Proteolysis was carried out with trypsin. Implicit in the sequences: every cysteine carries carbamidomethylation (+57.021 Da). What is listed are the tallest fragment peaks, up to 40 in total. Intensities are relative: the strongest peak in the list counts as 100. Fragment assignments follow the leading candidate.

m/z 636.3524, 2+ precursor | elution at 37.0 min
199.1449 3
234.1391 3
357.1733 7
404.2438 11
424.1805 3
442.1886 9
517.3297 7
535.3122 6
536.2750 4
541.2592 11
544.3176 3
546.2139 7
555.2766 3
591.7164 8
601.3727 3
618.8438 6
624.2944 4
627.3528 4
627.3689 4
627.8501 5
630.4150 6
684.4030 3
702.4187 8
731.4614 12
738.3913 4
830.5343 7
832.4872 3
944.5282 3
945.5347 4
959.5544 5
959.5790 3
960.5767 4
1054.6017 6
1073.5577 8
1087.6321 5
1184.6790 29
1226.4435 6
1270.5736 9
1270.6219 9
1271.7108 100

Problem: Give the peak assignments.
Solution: y2 = 234.1391, y4 = 404.2438, y5 = 517.3297, y6 = 630.4150, y7 = 731.4614, y8 = 830.5343, y9 = 959.5790, y10 = 1087.6321, y10²⁺ = 544.3176, y11 = 1184.6790, b4 = 442.1886, b5 = 541.2592, y10-H2O²⁺ = 535.3122, b4-H2O = 424.1805, b6-H2O = 624.2944, precursor-H2O²⁺ = 627.3528, precursor-NH3²⁺ = 627.8501, precursor = 1271.7108, internal QEV = 357.1733, internal PQEVT = 555.2766

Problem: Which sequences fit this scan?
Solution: SPQEVTLIAVSK, probability 90%